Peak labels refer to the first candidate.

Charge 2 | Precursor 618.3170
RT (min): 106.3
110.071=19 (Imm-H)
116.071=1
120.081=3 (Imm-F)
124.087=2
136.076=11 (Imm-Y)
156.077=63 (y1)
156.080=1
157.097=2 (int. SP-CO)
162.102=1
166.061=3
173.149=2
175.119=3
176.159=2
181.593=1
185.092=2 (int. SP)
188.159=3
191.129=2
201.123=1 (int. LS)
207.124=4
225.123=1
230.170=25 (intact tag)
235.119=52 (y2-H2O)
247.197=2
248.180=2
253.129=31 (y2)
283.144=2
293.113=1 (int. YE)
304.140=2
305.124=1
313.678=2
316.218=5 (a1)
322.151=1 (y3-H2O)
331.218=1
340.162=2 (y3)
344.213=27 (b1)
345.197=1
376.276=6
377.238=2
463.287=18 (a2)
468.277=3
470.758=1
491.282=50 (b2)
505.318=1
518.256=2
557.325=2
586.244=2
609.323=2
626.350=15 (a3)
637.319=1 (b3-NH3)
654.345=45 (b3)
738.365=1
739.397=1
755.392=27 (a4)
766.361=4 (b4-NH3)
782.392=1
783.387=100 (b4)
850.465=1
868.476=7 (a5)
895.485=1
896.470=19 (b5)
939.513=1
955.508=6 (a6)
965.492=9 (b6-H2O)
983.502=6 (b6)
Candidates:
1) (tmt)-NFYELSPH - very strong, 99%
Elemental formula: C55[13C]4H83N12[15N]O16
Error: +0.7 ppm
Bonds covered: 7 of 7
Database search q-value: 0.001
Specificity: one end was not made by the enzyme
Order taken from the database: none

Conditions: Species: Sus scrofa domesticus. Conditions of this sample: material: lung tissue; tmt mix: control and hydrogen sulfide inhalation lung samples; fraction: fraction 4. The digesting enzyme was trypsin. Tandem mass spectra were obtained on Orbitrap Fusion Lumos by means of HCD fragmentation.